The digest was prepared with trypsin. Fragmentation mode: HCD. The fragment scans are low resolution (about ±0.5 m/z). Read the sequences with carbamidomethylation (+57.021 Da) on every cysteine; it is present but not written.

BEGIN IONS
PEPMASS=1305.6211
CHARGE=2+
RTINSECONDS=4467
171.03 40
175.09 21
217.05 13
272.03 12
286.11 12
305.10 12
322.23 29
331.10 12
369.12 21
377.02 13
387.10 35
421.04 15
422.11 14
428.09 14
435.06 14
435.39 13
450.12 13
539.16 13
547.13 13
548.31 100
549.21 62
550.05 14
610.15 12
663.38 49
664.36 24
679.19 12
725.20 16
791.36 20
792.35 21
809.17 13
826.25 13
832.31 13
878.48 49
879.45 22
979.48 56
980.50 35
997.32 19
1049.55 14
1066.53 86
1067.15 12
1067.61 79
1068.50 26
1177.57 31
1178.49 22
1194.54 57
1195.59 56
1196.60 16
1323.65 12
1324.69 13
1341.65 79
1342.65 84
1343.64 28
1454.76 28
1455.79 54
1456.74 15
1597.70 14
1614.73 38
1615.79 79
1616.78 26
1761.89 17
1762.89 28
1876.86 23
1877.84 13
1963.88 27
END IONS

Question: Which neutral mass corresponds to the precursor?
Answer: (m/z − 1.00728) × 2 = 2609.228 Da.

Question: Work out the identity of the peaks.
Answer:
y4: 548.31
y9: 1066.53
y11: 1341.65
y10: 1194.54
y8: 979.48
y5: 663.38
y7: 878.48
b2: 171.03
y13: 1614.73
b4: 387.10
y8 iso1: 980.50
y10-NH3: 1177.57
y2: 322.23
y12: 1454.76
y5 iso1: 664.36
y7 iso1: 879.45
y10-NH3 iso1: 1178.49
y1: 175.09
b4-H2O: 369.12
y6: 791.36
y14: 1761.89
y9-NH3: 1049.55
y13-NH3: 1597.70
b5: 547.13
y11-NH3: 1324.69
y3: 435.39
b8-NH3: 832.31
y11-H2O: 1323.65
b3: 272.03
y2-NH3: 305.10

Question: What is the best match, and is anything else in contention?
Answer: AVTDCTSNFCLFQSTSKDLLFR
P(correct): 0.99
Next best: -